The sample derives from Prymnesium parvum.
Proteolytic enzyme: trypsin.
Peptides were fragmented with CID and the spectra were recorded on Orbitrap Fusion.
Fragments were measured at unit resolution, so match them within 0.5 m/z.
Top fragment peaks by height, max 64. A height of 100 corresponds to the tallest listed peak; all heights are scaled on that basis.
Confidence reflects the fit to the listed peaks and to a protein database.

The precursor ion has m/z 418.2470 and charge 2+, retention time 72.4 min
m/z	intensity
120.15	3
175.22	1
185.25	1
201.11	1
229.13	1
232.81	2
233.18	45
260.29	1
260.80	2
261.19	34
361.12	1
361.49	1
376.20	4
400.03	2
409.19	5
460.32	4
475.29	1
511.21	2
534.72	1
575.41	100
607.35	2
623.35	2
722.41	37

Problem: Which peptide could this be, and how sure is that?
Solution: IFDVTIK - firm

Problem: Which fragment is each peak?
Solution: 575.41 (y5), 233.18 (a2), 722.41 (y6), 261.19 (b2), 409.19 (parent-H2O^2), 460.32 (y4), 376.20 (b3), 120.15 (imm(F)), 475.29 (b4)

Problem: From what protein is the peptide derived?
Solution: oligopeptidase A (AB1Y20_021400, A0AB34JI59), residues 419 to 425.

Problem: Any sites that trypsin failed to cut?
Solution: No, none.